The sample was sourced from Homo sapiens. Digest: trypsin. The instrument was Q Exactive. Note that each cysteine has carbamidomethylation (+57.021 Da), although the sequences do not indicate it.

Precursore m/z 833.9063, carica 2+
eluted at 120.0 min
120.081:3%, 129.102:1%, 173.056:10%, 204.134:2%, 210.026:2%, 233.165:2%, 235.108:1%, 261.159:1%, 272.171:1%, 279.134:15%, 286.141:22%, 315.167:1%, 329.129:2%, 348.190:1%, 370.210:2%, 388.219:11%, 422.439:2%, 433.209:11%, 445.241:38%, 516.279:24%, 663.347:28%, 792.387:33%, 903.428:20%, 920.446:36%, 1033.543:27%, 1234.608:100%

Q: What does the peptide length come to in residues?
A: It has 15 residues.

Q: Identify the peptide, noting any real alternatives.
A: (+43.01)-ELFSNLQEFAGPSGK
Confidence in the match: probable
Other possibilities: none

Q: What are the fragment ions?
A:
120.081: imm(F)
129.102: y(1)-H2O
173.056: b(1)
204.134: y(2)
233.165: int(LF-CO)
235.108: int(FS)
261.159: int(LF)
286.141: b(2)
315.167: int(SNL)
348.190: int(LFS)
370.210: y(4)-H2O
388.219: y(4)
433.209: b(3)
445.241: y(5)
516.279: y(6)
663.347: y(7)
792.387: y(8)
903.428: y(9)-NH3
920.446: y(9)
1234.608: y(12)

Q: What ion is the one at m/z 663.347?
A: The signal at m/z 663.347 corresponds to y(7), namely the last 7 residues (FAGPSGK), charge 1+.

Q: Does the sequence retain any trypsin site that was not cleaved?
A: No missed sites.

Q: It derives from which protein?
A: Thiol S-methyltransferase TMT1A (TMT1A, Q9H8H3), residues 57 to 71.